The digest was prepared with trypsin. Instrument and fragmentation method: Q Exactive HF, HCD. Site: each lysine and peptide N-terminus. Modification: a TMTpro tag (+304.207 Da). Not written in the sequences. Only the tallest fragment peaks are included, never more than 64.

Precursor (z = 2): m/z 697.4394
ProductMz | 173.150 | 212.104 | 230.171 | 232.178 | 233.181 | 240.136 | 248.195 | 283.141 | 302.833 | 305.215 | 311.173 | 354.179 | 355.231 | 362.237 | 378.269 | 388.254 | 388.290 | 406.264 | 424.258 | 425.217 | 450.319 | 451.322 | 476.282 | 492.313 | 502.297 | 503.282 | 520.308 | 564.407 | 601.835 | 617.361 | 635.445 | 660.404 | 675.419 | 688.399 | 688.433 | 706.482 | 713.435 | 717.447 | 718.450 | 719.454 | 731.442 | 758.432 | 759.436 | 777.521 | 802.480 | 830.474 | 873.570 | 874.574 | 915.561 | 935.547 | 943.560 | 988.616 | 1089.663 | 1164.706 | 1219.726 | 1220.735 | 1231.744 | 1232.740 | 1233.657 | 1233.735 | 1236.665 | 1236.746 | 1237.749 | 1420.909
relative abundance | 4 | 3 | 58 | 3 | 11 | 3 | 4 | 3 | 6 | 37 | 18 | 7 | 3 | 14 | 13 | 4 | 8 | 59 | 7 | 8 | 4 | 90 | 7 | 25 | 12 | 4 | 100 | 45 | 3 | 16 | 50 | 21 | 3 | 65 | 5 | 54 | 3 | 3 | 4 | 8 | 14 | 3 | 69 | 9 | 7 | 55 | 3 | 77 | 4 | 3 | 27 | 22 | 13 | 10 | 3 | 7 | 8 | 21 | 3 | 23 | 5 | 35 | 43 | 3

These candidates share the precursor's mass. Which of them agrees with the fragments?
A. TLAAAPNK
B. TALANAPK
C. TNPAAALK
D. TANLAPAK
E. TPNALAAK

Select C (TNPAAALK). b and y ion matches: 4 for A, 4 for B, 14 for C, 4 for D and 8 for E.

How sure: 99%
Ions assigned:
y_1 +K 451.322
y_2 +L 564.407
y_3 +A 635.445
y_4 +A 706.482
y_5 +A 777.521
y_6 +P 874.574
y_7 +N 988.616
b_1 +T 406.264
b_2 +N 520.308
b_3 +P 617.361
b_4 +A 688.399
b_5 +A 759.436
b_6 +A 830.474
b_7 +L 943.560
b_2-H2O 502.297
b_2-NH3 503.282
a_1 378.269
a_2 492.313
a_4 660.404
a_5 731.442
a_6 802.480
a_7 915.561
precursor-H2O²⁺ 688.433
internal NP 212.104
internal PAA 240.136
internal NPA 283.141
internal PAAA 311.173
internal NPAA 354.179
internal PAAAL 424.258
whole tag 305.215